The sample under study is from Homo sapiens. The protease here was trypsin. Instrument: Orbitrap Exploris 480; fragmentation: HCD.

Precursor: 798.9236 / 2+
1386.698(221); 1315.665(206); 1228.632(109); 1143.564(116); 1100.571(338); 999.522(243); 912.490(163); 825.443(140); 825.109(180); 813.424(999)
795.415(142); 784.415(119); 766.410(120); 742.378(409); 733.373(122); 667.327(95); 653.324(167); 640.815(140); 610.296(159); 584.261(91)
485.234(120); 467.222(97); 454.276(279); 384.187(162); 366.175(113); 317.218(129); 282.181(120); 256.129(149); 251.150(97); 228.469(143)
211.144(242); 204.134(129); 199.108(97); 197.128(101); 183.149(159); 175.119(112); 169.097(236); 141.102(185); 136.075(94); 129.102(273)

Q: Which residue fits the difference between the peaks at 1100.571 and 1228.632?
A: Observed difference: 128.061. Matching residue: glutamine (Q). Residue mass: 128.059.

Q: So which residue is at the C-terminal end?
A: K, that is, lysine.

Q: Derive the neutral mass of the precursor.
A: First m/z − 1.00728, then × 2: 1595.833 Da.

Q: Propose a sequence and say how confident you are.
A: {"IPASQTSVPFDHLGK": 0.99}

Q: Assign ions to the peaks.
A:
y2 204.134
y3 317.218
y4 454.276
y7 813.424
y8 912.490
y9 999.522
y10 1100.571
y11 1228.632
y12 1315.665
y13 1386.698
y14++ 742.378
b2 211.144
b3 282.181
b8 784.415
b11 1143.564
b12++ 640.815
y1-H2O 129.102
y7-H2O 795.415
y14-H2O++ 733.373
b8-H2O 766.410
a2 183.149
int(PA-CO) 141.102
int(PA) 169.097
int(VP) 197.128
int(HL) 251.150
int(PAS) 256.129
int(DHL) 366.175
int(PASQ) 384.187
int(PASQT) 485.234
int(PFDHL) 610.296

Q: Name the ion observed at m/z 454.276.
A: The ion y4 accounts for m/z 454.276: the last 4 residues (HLGK), charge 1+.

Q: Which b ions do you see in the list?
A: b2, b3, b8, b11 and b12.